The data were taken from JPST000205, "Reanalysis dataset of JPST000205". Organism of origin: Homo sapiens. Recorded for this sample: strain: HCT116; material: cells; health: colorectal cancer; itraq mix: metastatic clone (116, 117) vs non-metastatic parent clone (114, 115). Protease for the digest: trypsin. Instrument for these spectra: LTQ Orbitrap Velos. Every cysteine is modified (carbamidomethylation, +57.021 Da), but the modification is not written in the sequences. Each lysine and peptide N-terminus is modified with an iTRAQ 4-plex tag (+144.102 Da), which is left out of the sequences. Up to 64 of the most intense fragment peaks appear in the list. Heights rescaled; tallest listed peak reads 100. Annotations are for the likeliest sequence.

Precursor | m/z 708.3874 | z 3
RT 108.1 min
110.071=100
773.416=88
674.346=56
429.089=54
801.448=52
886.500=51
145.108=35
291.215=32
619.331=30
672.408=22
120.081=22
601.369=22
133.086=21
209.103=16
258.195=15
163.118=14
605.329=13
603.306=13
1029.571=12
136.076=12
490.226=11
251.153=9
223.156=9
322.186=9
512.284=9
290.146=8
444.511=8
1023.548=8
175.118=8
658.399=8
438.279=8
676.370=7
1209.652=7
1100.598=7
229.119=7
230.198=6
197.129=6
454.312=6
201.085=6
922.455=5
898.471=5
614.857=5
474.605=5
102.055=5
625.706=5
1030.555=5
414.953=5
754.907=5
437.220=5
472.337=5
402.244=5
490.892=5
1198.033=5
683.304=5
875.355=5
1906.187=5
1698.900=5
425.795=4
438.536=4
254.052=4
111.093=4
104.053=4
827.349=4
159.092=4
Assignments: imm. E at 102.055; imm. H at 110.071; tag ion at 145.108; int. AH at 209.103; int. HL-CO at 223.156; int. ID at 229.119; a1 at 230.198; int. HL at 251.153; b1 at 258.195; y2 at 290.146; int. AHL at 322.186; b3-H2O at 454.312; y4 at 490.226; y9 2+ at 512.284; b4 at 601.369; y5 at 603.306; b10 2+ at 619.331; b5 at 672.408; y6 at 674.346; y7 at 773.416; b6 at 801.448; y8 at 886.500; b9 at 1100.598
Top candidate: ILTEAEIDAHLVALAERD
Confidence: 99%
Close rivals: -
Modified residues: only the fixed ones; Monoisotopic mass: 2122.1392 Da; Intensity explained: 62%; Bond coverage: 11 of 17; Source protein: Proteasome subunit alpha type-6 (PSMA6, P60900); Position in protein: 229-246; Organism: Homo sapiens; Neutral mass: 2122.140 Da; Stretches of unproven order: L2-E4, I7-A9, A15-E16, R17-D18